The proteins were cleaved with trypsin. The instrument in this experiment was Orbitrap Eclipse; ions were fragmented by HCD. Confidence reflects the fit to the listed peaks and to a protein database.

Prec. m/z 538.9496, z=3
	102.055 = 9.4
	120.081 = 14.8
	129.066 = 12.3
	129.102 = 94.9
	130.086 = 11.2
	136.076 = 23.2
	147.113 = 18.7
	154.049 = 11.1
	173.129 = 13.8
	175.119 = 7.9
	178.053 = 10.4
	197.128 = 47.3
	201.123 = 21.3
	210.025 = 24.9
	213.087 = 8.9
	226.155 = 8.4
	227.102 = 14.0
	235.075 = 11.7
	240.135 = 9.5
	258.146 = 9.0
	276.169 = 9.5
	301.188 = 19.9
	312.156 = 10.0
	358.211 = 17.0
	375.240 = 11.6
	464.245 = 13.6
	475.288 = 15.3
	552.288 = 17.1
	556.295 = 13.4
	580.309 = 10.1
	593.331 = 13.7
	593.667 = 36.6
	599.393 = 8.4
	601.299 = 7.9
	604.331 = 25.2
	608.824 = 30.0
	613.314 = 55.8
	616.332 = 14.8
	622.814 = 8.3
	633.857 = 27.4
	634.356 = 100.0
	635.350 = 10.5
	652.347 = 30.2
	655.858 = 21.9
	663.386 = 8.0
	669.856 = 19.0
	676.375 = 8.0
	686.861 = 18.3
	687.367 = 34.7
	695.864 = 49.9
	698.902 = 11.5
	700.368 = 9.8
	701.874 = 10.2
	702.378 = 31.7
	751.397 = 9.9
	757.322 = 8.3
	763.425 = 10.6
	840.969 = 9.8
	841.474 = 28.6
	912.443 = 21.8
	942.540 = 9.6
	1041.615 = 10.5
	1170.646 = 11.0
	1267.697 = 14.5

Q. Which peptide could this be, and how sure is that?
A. [Gln->pyro-Glu]-QISSLRDEVEAKEK 99%

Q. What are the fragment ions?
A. y1 at 147.113 | y4 at 475.288 | y5 at 604.331 | y9++ at 552.288 | y11++ at 652.347 | y12++ at 695.864 | y12+++ at 464.245 | b3 at 312.156 | b8 at 912.443 | y1-H2O at 129.102 | y1-NH3 at 130.086 | y2-H2O at 258.146 | y12-H2O++ at 686.861 | a2 at 197.128 | immonium E at 102.055